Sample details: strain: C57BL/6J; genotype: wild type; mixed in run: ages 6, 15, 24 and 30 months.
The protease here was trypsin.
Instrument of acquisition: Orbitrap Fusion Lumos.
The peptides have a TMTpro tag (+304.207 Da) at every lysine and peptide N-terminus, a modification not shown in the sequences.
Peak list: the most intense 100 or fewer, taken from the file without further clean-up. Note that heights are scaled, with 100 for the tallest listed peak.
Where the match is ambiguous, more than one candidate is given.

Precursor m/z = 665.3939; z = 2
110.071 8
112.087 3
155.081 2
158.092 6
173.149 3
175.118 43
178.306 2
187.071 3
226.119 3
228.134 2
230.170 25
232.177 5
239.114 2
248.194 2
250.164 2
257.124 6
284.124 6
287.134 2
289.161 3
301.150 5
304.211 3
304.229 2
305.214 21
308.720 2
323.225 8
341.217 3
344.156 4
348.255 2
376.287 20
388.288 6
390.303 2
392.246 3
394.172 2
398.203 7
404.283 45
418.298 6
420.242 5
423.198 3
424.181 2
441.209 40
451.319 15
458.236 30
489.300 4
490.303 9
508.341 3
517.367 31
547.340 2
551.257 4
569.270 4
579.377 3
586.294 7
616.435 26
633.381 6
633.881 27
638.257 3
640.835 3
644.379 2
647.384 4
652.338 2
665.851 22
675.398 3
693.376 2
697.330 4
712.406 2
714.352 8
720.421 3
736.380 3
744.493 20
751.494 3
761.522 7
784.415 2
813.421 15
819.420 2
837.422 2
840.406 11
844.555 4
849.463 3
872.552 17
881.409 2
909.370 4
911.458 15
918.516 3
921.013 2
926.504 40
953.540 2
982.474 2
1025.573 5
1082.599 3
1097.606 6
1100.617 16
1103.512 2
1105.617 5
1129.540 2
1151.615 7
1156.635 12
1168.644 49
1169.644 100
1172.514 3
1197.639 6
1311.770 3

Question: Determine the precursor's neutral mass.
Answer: Result 1328.773 Da; calc: (m/z − 1.00728) × 2.

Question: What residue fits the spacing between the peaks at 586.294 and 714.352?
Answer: Between the peaks lies a gap of 128.058, matching glutamine (Q), for which the residue mass is 128.059.

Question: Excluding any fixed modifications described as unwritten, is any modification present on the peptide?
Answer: No modifications to list.

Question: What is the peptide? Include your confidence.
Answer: VIVQQPGER
Match probability: 0.99

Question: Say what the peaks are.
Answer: 175.118 (y(1) +R), 458.236 (y(4) +PGE), 586.294 (y(5) +Q), 714.352 (y(6) +Q), 813.421 (y(7) +V), 926.504 (y(8) +I), 404.283 (b(1) +V), 517.367 (b(2) +I), 616.435 (b(3) +V), 744.493 (b(4) +Q), 872.552 (b(5) +Q), 158.092 (y(1)-NH3), 287.134 (y(2)-NH3), 344.156 (y(3)-NH3), 441.209 (y(4)-NH3), 569.270 (y(5)-NH3), 697.330 (y(6)-NH3), 376.287 (a(1)), 844.555 (a(5)), 155.081 (PG internal), 187.071 (GE internal), 226.119 (QP internal), 228.134 (VQ internal), 257.124 (QQ internal), 284.124 (PGE internal), 341.217 (IVQ internal), 112.087 (Imm-R-NH3), 305.214 (intact tag)

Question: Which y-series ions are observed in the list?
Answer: y1, y4, y5, y6, y7 and y8.

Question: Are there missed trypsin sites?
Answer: The peptide contains none.